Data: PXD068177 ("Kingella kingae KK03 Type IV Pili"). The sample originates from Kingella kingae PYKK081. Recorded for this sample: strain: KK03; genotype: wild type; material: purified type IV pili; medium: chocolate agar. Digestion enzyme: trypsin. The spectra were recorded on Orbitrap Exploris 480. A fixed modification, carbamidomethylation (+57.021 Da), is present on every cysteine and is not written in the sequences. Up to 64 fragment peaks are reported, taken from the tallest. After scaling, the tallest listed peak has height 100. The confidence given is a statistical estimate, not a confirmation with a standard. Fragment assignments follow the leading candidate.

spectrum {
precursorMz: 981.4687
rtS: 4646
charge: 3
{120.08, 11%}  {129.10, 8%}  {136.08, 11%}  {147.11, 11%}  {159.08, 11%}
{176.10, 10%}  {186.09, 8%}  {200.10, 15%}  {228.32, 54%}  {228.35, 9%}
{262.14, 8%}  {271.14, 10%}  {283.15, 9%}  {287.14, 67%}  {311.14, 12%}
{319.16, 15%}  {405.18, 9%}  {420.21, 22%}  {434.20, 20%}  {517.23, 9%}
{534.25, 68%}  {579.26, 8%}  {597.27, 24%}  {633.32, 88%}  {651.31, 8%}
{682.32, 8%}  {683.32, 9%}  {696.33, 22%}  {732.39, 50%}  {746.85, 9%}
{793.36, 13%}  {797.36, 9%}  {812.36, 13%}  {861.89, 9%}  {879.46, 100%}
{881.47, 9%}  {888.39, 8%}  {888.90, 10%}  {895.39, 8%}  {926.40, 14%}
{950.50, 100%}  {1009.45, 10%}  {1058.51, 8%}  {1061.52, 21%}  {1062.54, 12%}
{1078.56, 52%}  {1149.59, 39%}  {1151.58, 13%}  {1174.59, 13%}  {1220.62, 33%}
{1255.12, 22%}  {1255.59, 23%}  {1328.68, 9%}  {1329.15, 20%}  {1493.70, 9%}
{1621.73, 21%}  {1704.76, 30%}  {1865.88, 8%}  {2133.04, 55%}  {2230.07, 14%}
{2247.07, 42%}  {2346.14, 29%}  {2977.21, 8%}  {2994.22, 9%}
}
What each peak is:
120.08 imm F
129.10 y1-H2O
136.08 imm Y
147.11 y1
159.08 b2
186.09 int GQ
200.10 int AQ
262.14 y2
271.14 int AAQ
283.15 int FY-CO
287.14 b3
311.14 int FY
319.16 y3
420.21 y4
434.20 b4
517.23 y5-NH3
534.25 y5
579.26 b5-H2O
597.27 b5
633.32 y6
682.32 b12²⁺
683.32 int PDRNAE
696.33 b6
732.39 y7
746.85 b13²⁺
793.36 b7-NH3
861.89 b15²⁺
879.46 y8
888.90 b16-NH3²⁺
950.50 y9
1058.51 y20-NH3²⁺
1061.52 y10-NH3
1078.56 y10
1149.59 y11
1220.62 y12
1255.12 y23²⁺
1621.73 b14
1704.76 b15-H2O
2133.04 y20
2247.07 y21
2346.14 y22
What it could be:
1. TGQFYVNPDRNAEETAAQAFVVNTGDK [99%]
Modified residues: none; Calculated monoisotopic mass: 2941.3842 Da; Matched intensity: 79%; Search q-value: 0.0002; Measured neutral mass: 2941.384 Da